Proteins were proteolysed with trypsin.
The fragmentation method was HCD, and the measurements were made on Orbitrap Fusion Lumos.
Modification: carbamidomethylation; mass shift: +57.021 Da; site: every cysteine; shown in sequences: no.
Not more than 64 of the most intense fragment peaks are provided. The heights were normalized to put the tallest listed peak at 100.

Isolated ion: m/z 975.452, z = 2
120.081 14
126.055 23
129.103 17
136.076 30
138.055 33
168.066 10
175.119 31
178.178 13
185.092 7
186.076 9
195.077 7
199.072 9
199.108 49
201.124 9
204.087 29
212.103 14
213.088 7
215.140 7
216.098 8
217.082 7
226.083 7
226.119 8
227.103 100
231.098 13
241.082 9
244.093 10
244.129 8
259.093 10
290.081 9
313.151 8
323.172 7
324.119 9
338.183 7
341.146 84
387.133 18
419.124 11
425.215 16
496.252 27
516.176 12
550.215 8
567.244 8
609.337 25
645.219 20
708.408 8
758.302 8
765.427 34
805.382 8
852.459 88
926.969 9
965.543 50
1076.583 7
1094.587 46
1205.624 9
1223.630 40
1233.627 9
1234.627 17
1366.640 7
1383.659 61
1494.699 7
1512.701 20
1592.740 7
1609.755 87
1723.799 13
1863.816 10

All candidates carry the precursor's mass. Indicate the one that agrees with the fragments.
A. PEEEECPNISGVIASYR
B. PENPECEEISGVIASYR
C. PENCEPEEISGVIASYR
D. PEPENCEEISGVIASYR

Pick B, PENPECEEISGVIASYR. Ion types: b and y; matched: 11 for A, 19 for B, 16 for C and 15 for D.

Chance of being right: 99%
Annotated peaks: 136.076: imm Y | 175.119: y1+ | 199.108: a2+ | 201.124: int IS | 212.103: int NP | 216.098: int EN-CO | 226.083: int EN-H2O | 226.119: int SGV-H2O | 227.103: b2+ | 231.098: int EE-CO | 241.082: int EE-H2O | 244.093: int EN | 244.129: int SGV | 259.093: int EE | 290.081: int EC | 313.151: a3+ | 324.119: b3-NH3+ | 338.183: y2+ | 341.146: b3+ | 387.133: int PEC | 419.124: int ECE | 425.215: y3+ | 496.252: y4+ | 516.176: int PECE | 550.215: b5-NH3+ | 567.244: b5+ | 609.337: y5+ | 645.219: int PECEE | 708.408: y6+ | 758.302: int PECEEI | 765.427: y7+ | 805.382: y14++ | 852.459: y8+ | 965.543: y9+ | 1076.583: y10-H2O+ | 1094.587: y10+ | 1205.624: y11-H2O+ | 1223.630: y11+ | 1366.640: y12-NH3+ | 1383.659: y12+ | 1494.699: y13-H2O+ | 1512.701: y13+ | 1592.740: y14-NH3+ | 1609.755: y14+ | 1723.799: y15+